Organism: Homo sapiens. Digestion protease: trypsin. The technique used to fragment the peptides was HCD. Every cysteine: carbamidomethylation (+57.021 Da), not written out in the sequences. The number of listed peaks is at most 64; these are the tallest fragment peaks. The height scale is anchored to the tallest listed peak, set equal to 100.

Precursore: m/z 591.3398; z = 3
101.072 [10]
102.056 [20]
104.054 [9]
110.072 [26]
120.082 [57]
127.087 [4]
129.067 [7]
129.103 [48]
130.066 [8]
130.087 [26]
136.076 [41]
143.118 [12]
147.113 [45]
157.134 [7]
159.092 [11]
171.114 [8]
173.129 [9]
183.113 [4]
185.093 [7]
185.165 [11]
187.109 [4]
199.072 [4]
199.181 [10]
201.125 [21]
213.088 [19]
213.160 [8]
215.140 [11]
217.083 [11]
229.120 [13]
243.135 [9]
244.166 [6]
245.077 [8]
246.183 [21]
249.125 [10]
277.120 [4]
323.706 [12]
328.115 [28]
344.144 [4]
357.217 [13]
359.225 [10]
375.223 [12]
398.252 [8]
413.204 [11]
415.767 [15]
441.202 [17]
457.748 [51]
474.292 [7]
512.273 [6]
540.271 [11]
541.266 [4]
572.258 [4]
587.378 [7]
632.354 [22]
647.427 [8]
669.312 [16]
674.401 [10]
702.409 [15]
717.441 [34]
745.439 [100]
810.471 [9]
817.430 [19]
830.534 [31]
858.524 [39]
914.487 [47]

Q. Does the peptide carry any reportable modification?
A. No, none.

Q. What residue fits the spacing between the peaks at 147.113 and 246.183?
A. A difference of 99.070 is observed; it matches valine (V), residue mass 99.068.

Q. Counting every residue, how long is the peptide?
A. Length: 16 residues.

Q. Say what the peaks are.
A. y1 = 147.113 | y2 = 246.183 | y3 = 375.223 | y4 = 474.292 | y5 = 587.378 | y6 = 702.409 | y7 = 817.430 | y8 = 914.487 | y8 2+ = 457.748 | b2 = 171.114 | b4 = 398.252 | b6 = 674.401 | b7 = 745.439 | b8 = 858.524 | y1-H2O = 129.103 | y1-NH3 = 130.087 | y3-H2O = 357.217 | a2 = 143.118 | a7 = 717.441 | a8 = 830.534 | GA-CO internal = 101.072 | GA internal = 129.067 | PD-CO internal = 185.093 | LV-CO internal = 185.165 | DL-CO internal = 201.125 | PD internal = 213.088 | LV internal = 213.160 | DL internal = 229.120 | PDD internal = 328.115 | DDL internal = 344.144 | LPDD internal = 441.202 | PDDLV internal = 540.271 | PDDLVE internal = 669.312 | imm(E) = 102.056 | imm(Y) = 136.076

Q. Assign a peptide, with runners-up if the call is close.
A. IGARIYALPDDLVEVK - firm

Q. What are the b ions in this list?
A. b2, b4, b6, b7 and b8.

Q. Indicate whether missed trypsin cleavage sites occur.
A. 1 found, after R4.

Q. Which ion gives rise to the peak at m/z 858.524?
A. The ion b8 gives the peak at m/z 858.524; it corresponds to the first 8 residues (IGARIYAL), charge 1+.

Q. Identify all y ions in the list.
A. y1, y2, y3, y4, y5, y6, y7 and y8.